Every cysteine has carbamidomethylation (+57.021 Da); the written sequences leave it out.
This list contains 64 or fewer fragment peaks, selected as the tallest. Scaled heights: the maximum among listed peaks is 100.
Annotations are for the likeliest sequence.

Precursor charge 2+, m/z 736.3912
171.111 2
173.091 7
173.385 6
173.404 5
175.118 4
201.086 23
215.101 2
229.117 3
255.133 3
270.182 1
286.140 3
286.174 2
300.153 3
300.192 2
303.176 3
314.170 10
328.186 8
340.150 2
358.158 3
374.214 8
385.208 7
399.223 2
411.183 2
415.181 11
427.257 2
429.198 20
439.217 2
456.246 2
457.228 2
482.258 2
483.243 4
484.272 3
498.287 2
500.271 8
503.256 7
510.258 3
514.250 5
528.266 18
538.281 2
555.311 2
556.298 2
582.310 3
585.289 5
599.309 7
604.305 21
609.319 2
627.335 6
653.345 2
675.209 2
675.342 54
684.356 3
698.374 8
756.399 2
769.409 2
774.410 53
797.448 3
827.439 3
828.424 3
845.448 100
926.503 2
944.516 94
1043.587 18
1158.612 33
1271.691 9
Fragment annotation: y1 175.118, y2 303.176, y3 374.214, y4 503.256, y5 604.305, y6 675.342, y7 774.410, y8 845.448, y9 944.516, y10 1043.587, y11 1158.612, y12 1271.691, b2 201.086, b3 314.170, b4 429.198, b5 528.266, b6 627.335, b7 698.374, b8 797.448, y7-H2O 756.399, y8-H2O 827.439, y8-NH3 828.424, y9-H2O 926.503, b4-H2O 411.183, b5-H2O 510.258, b6-H2O 609.319, a2 173.091, a3 286.174, a5 500.271, VA internal 171.111, DV internal 215.101, ID internal 229.117, VVA internal 270.182, IDV internal 328.186, EID-H2O internal 340.150, EID internal 358.158, DVVA internal 385.208, IDVV internal 427.257, EIDV internal 457.228
Rank 1: AEIDVVAVATEAQR (0.99)
Modified residues: none; Calculated monoisotopic mass: 1470.7678 Da; Share of listed intensity explained: 87%; Backbone bonds with an ion: 12 of 13; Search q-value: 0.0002; Measured neutral mass: 1470.768 Da; Residues the ladder does not order: A1-E2

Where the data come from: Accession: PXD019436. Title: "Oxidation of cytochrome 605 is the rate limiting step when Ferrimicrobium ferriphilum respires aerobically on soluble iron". This one is from Ferrimicrobium acidiphilum DSM 19497. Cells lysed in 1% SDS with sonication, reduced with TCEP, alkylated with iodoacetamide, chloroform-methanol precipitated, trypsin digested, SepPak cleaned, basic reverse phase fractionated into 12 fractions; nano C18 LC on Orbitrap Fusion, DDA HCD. The sample: run type: fraction series; strain: DSM 19497; material: cells; fraction: basic reverse phase fraction 07. Cleaved with trypsin. MS instrument: Orbitrap Fusion | fragmentation: HCD.